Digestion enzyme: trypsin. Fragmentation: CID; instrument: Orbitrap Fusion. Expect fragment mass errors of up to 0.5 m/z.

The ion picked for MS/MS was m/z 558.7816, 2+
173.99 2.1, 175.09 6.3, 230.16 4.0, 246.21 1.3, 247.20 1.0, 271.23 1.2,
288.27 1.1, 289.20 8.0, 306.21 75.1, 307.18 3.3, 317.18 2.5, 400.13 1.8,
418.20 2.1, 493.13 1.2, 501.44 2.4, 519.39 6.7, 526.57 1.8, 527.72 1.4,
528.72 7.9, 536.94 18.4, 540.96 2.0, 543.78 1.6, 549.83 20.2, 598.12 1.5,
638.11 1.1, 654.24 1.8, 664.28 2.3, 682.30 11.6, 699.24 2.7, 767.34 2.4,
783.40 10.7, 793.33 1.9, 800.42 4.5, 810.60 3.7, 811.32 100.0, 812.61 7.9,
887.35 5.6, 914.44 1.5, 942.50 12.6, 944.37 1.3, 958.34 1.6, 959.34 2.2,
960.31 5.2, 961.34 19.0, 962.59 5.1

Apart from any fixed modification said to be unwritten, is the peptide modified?
Yes, it bears a TMT 6/10/11-plex tag on the N-terminus.

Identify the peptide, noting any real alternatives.
[TMT6plex]-STTYEMR - 0.99

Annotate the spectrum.
175.09	y1
289.20	a1
306.21	y2
317.18	b1
501.44	b3-H2O
519.39	b3
549.83	precursor-H2O^2
664.28	b4-H2O
682.30	b4
699.24	y5
783.40	y6-NH3 or a5
800.42	y6
811.32	b5
942.50	b6

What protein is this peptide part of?
Ankyrin repeat protein (PAPYR_10338, A0ABQ8U654), residues 260 to 266.

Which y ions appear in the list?
y1, y2, y5 and y6.